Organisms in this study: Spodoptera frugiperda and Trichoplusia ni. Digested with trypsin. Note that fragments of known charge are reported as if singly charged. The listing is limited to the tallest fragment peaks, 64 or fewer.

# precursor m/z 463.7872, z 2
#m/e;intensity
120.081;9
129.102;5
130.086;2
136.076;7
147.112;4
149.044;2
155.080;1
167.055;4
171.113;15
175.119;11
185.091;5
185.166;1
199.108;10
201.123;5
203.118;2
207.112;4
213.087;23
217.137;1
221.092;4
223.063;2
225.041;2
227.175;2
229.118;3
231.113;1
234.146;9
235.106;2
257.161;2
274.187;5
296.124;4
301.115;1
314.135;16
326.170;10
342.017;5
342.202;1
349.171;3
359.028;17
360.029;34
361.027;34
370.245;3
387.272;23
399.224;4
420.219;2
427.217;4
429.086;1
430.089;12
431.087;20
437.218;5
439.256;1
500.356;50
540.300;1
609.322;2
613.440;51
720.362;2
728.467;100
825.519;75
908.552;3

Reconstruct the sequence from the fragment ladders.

Precursor (2+) at m/z 463.7872: neutral mass 925.560 Da.

Here is the y series, read from the C-terminus and starting from water plus a proton (19.018):
y1 175.119: +156.101 = R
y2 274.187: +99.068 = V
y3 387.272: +113.085 = L/I
y4 500.356: +113.084 = L/I
y5 613.440: +113.084 = L/I
y6 728.467: +115.027 = D
y7 825.519: +97.052 = P
From the final y ion to the full peptide (MH+): 101.05 = T

b series | from N-terminus | start H+ (1.007):
b2 199.108: +198.101 = maybe P + T; order not shown
b3 314.135: +115.027 = D
b4 427.217: +113.082 = L/I
b5 540.300: +113.083 = L/I
What remains between the final b ion and the whole peptide (MH+, less water)? 368.26 = a gap of unknown composition

The peptide matched here is TPDIILVR; its mass is calculated as 925.560 Da. These steps cannot tell L from I.

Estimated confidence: 0.99
Fragment annotation: 171.113 -> a2; 175.119 -> y1; 185.091 -> int PD-CO; 199.108 -> b2; 201.123 -> int DI-CO; 213.087 -> int PD; 227.175 -> int II; 229.118 -> int DI; 257.161 -> y2-NH3; 274.187 -> y2; 296.124 -> b3-H2O; 314.135 -> b3; 326.170 -> int PDI; 342.202 -> int DII; 370.245 -> y3-NH3; 387.272 -> y3; 399.224 -> a4; 427.217 -> b4; 439.256 -> int PDII; 500.356 -> y4; 540.300 -> b5; 613.440 -> y5; 728.467 -> y6; 825.519 -> y7